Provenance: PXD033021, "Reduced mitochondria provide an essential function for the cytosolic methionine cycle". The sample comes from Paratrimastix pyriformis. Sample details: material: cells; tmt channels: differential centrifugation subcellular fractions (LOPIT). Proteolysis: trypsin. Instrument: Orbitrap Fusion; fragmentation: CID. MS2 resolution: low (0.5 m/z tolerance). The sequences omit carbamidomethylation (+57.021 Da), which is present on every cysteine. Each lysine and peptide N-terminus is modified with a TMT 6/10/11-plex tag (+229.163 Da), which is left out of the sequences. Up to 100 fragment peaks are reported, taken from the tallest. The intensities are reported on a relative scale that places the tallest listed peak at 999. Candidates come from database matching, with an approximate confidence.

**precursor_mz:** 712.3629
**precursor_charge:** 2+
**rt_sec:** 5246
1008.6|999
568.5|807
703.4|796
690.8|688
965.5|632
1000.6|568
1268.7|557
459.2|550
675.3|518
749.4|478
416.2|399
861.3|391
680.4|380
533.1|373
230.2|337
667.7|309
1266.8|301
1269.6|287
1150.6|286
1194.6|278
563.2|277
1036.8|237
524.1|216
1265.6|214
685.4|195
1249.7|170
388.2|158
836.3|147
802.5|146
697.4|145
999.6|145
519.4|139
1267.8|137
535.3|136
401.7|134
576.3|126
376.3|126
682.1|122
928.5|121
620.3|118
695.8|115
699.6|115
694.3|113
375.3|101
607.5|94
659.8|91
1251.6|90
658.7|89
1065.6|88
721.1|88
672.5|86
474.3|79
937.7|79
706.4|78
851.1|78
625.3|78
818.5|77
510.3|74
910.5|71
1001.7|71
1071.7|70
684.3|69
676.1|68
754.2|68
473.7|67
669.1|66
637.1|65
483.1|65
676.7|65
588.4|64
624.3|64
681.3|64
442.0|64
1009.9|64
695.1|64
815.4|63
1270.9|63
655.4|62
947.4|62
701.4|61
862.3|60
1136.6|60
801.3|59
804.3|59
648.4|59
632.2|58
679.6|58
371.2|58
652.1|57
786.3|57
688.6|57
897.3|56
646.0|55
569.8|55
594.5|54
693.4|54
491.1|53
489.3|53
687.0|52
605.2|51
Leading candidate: WFGESEANVR, high
PTMs: only the fixed ones
Elemental formula: C61[13C]4H95N16[15N]O19
Mass error: +1.2 ppm
Bond coverage: 8 of 9
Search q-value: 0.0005
Taxon: Paratrimastix pyriformis
Precursor neutral mass: 1422.711 Da
Termini: one end was not made by the enzyme
Order taken from the database: A7-N8
What each peak is: y3-NH3 at 371.2, y3 or a1 at 388.2, b1 at 416.2, y4 at 459.2, a2 at 535.3, b2 at 563.2, y5 at 588.4, b3 at 620.3, y6 at 675.3, y6 iso1 at 676.1, parent-H2O(2+) at 703.4, b4 at 749.4, y7-H2O at 786.3, y7 at 804.3, b5-H2O at 818.5, b5 at 836.3, y8 at 861.3, y8 iso1 at 862.3, b6-H2O at 947.4, b6 at 965.5, y9 at 1008.6, b8 at 1150.6, b9 at 1249.7